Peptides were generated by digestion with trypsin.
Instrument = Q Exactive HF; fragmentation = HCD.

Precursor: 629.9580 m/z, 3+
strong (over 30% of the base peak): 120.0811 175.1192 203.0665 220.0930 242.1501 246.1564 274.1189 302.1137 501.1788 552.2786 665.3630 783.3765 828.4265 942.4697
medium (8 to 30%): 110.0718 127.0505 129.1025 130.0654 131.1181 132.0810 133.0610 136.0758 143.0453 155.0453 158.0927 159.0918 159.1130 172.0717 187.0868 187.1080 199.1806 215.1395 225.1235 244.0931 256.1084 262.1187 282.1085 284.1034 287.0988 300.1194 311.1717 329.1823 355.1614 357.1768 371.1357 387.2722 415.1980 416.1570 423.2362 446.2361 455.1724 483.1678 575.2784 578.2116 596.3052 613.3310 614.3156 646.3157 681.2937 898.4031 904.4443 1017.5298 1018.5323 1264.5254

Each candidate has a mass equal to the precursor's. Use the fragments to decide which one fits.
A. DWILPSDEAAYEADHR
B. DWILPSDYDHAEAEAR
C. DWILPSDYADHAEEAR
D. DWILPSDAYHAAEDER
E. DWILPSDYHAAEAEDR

Option: B; peptide: DWILPSDYDHAEAEAR.

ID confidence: 0.99
Assigned peaks: 110.0718 imm(H) | 136.0758 imm(Y) | 158.0927 y1-NH3 | 159.0918 imm(W) | 175.1192 y1 | 246.1564 y2 | 274.1189 a2 | 282.1085 PSD-H2O internal | 284.1034 b2-H2O | 300.1194 PSD internal | 302.1137 b2 | 415.1980 b3 | 416.1570 YDH internal | 446.2361 y4 | 575.2784 y5 | 578.2116 PSDYD internal | 646.3157 y6 | 783.3765 y7 | 898.4031 y8
Apparently also in the isolation window: GNFNYIEFTR, charge 2, m/z 630.81; its peaks: 172.0717 b2 | 423.2362 y3 | 552.2786 y4 | 665.3630 y5 | 828.4265 y6 | 942.4697 y7